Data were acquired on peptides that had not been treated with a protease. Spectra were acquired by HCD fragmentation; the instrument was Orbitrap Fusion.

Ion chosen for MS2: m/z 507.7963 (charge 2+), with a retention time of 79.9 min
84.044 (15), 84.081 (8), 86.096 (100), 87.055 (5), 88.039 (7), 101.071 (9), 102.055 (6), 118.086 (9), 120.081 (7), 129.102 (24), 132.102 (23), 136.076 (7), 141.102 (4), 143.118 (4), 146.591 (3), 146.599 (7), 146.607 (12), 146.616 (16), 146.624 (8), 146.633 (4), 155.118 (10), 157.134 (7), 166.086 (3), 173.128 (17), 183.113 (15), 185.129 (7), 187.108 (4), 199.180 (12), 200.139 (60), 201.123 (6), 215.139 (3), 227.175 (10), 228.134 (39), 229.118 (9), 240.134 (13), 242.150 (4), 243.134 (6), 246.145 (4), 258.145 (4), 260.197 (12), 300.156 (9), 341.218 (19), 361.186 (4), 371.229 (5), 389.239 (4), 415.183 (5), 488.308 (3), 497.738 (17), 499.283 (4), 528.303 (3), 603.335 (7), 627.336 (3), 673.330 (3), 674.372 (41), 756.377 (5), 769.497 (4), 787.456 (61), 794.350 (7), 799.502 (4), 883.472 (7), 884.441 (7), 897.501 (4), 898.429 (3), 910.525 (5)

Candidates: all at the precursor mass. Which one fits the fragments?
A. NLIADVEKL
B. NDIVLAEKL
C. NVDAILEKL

A, that is, NLIADVEKL. b and y ion matches: 9 for A, 4 for B and 4 for C.

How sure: confident, 99%
What each peak is:
- y1 +L, 132.102
- y2 +K, 260.197
- y3 +E, 389.239
- y4 +V, 488.308
- y5 +D, 603.335
- y6 +A, 674.372
- y7 +I, 787.456
- b2 +NL, 228.134
- b3 +I, 341.218
- y3-H2O, 371.229
- a1, 87.055
- a2, 200.139
- p-NH3++, 499.283
- internal IA-CO, 157.134
- internal IA, 185.129
- internal LI-CO, 199.180
- internal VE-CO, 201.123
- internal LI, 227.175
- internal VE, 229.118
- internal EK-H2O, 240.134
- internal EK, 258.145
- internal IAD, 300.156
- internal ADVE, 415.183
- immonium E-H2O, 84.044
- immonium K-NH3, 84.081
- immonium L/I, 86.096
- immonium D, 88.039
- immonium E, 102.055